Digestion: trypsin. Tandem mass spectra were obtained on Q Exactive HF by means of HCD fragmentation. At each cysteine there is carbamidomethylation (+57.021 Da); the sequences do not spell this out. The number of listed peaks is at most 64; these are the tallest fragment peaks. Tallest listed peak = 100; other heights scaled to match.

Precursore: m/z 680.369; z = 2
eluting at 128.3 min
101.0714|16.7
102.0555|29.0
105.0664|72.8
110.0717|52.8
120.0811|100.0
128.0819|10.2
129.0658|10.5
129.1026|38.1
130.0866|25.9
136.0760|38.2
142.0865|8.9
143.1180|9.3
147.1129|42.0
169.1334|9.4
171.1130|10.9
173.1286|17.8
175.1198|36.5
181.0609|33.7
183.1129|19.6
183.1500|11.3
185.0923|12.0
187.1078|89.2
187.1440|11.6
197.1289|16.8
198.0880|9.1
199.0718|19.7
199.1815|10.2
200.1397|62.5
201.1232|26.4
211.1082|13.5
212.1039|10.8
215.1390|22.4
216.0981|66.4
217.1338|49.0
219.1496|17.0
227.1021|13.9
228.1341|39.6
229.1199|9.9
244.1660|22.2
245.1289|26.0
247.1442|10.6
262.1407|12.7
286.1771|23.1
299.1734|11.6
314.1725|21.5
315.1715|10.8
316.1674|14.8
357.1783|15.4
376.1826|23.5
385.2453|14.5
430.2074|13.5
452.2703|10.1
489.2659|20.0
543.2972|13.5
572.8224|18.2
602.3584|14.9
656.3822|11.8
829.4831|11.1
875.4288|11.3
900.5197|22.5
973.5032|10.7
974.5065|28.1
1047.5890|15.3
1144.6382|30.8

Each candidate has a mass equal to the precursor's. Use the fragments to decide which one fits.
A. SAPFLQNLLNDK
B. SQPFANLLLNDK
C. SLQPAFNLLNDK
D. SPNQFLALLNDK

Best fit: B

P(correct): 0.99
Fragment ions: 101.0714 imm Q | 120.0811 imm F | 129.1026 y1-H2O | 130.0866 y1-NH3 | 147.1129 y1 | 198.0880 b2-H2O | 199.0718 b2-NH3 | 216.0981 b2 | 262.1407 y2 | 299.1734 int ANL | 316.1674 int PFA | 376.1826 y3 | 430.2074 int PFAN | 489.2659 y4 | 543.2972 int PFANL | 572.8224 y10^2 | 602.3584 y5 | 656.3822 int PFANLL | 829.4831 y7 | 900.5197 y8 | 1047.5890 y9 | 1144.6382 y10